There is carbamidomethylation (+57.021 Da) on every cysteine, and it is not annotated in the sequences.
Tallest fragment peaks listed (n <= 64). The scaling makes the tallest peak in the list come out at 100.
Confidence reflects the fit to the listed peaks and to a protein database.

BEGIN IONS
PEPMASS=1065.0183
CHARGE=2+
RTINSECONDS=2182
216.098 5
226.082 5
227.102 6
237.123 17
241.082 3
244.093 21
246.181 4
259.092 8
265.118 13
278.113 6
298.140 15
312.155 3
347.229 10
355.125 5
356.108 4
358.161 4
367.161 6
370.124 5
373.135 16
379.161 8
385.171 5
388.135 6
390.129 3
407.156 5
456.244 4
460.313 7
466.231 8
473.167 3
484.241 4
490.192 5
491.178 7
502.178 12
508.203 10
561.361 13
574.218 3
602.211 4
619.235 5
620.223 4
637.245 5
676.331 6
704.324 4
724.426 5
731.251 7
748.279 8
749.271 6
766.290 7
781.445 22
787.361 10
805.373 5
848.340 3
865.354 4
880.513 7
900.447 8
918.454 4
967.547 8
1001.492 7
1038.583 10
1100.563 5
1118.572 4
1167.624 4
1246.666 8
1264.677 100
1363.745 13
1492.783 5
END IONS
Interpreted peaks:
- internal NE-CO, 216.098
- internal NE-H2O, 226.082
- internal PE, 227.102
- a(2), 237.123
- internal EE-H2O, 241.082
- internal NE, 244.093
- y(2), 246.181
- internal EE, 259.092
- b(2), 265.118
- internal YN, 278.113
- internal PEA, 298.140
- y(3), 347.229
- internal NEE-H2O, 355.125
- internal EEV, 358.161
- internal EEE-H2O, 370.124
- internal NEE, 373.135
- b(3), 379.161
- internal PEAS, 385.171
- internal EEE, 388.135
- internal YNE, 407.156
- y(4), 460.313
- internal PEASV, 484.241
- b(4)-H2O, 490.192
- b(4)-NH3, 491.178
- internal NEEE, 502.178
- b(4), 508.203
- y(5), 561.361
- b(5)-H2O, 619.235
- b(5)-NH3, 620.223
- b(5), 637.245
- y(6), 724.426
- b(6)-H2O, 748.279
- b(6), 766.290
- y(7), 781.445
- b(7), 865.354
- y(8), 880.513
- y(9), 967.547
- y(10), 1038.583
- y(11), 1167.624
- y(12)-H2O, 1246.666
- y(12), 1264.677
- y(13), 1363.745
- y(14), 1492.783
ID: TYNEEEVPEASVGYTITVK (99%)
Modified residues: none
Calculated mass: 2128.0212 Da
Bonds covered: 16 of 18
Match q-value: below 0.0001
From protein: Cytosol non-specific dipeptidase (Fjoh_2400, A5FH86)
Protein positions: 192-210
Observed mass: 2128.022 Da
Order taken from the database: T1-Y2, V18-K19

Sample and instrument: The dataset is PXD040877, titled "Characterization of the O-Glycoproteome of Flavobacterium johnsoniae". Sample origin: Flavobacterium johnsoniae UW101. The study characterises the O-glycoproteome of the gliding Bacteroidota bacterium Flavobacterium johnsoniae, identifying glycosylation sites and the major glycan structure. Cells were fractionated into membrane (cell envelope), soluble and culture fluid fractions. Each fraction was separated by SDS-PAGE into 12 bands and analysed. Sample details: strain: UW101; extract: SDS-PAGE gel bands, trypsin digest. The protease here was trypsin. Mass spectrometer: Orbitrap Fusion Lumos.